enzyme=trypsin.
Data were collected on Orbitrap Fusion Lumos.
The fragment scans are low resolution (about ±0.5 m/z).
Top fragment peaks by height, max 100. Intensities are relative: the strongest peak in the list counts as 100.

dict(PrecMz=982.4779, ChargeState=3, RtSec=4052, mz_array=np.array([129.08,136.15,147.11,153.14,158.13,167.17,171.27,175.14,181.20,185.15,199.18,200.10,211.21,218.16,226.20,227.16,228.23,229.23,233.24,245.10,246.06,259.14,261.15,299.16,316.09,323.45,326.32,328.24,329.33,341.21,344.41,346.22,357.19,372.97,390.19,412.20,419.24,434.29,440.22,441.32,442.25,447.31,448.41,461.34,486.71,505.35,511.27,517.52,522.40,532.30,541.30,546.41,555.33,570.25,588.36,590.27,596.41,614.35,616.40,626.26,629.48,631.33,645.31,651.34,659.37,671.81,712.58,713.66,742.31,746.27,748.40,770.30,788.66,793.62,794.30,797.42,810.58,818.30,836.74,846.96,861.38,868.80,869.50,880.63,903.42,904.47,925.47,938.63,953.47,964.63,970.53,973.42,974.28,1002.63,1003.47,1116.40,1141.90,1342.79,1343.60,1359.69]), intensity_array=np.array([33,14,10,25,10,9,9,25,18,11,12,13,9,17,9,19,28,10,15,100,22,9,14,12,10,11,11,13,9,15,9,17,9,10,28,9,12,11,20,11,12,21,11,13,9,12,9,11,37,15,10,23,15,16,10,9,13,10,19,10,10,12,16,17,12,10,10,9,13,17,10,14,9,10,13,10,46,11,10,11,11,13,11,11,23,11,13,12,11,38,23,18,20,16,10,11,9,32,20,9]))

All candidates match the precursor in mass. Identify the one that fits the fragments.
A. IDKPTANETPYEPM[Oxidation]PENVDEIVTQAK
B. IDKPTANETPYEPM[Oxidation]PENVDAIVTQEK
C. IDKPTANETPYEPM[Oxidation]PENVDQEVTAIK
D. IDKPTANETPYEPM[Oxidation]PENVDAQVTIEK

IDKPTANETPYEPM[Oxidation]PENVDEIVTQAK, choice A. In terms of matched b and y ions, the counts are 21 for A, 17 for B, 17 for C and 17 for D.

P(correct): 99%
Annotated peaks: y1-H2O = 129.08, y12 = 1342.79, b9 = 970.53, y8 = 903.42, y5 = 546.41, y4 = 447.31, y12 M+1 = 1343.60, y2 = 218.16, y3 = 346.22, y9 = 1002.63, b5 = 555.33, imm. Y = 136.15, y3-H2O = 328.24, y6 = 659.37, y8 M+1 = 904.47, b9-NH3 = 953.47, b8 = 869.50, y1 = 147.11, y9 M+1 = 1003.47, b12 = 1359.69, b3 = 357.19